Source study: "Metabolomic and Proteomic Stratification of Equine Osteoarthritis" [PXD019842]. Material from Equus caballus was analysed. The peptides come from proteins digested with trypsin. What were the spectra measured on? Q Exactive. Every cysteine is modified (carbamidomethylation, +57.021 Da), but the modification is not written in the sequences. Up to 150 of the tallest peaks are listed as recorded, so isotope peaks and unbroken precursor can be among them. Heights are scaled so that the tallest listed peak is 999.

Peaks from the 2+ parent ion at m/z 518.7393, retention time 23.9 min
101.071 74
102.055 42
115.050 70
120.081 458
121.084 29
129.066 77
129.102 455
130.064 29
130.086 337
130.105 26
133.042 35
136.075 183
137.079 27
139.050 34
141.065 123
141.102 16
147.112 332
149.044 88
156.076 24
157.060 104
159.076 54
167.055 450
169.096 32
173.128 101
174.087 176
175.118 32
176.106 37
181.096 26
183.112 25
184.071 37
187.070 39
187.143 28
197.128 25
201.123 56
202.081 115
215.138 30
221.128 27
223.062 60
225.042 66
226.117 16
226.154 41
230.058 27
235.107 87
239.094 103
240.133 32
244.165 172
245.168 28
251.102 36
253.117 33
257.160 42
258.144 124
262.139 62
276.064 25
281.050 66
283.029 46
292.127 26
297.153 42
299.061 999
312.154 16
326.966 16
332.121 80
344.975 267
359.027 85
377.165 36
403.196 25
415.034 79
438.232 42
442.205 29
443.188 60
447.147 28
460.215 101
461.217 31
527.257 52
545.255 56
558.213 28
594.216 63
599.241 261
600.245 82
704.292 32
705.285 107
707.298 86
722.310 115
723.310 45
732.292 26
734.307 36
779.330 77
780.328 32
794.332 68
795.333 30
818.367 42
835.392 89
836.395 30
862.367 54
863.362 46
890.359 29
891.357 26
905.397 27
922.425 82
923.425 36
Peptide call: NSLFDYQK and a sodium ion in place of a proton (+21.982 Da), position not fixed by the fragments (0.90)
Source protein: Fibrinogen alpha chain (FGA, A0A3Q2HTG2); Organism: Equus caballus
Marked peaks:
y(1)	147.112
y(3)	438.232
y(5)	722.310
y(6)	835.392
y(7)	922.425
b(2)	202.081
b(5)	599.241
b(7)	890.359
y(1)-H2O	129.102
y(1)-NH3	130.086
y(2)-H2O	257.160
y(2)-NH3	258.144
y(4)-NH3	558.213
y(5)-H2O	704.292
y(5)-NH3	705.285
y(6)-NH3	818.367
y(7)-NH3	905.397
b(2)-H2O	184.071
b(3)-H2O	297.153
a(2)	174.087
a(7)	862.367
Q immonium	101.071
F immonium	120.081
Y immonium	136.075
F immonium 13C	121.084
y(1)-H2O 13C	130.105
Y immonium 13C	137.079
b(5) 13C	600.245
y(5) 13C	723.310
y(6) 13C	836.395
b(7) 13C	891.357
y(7) 13C	923.425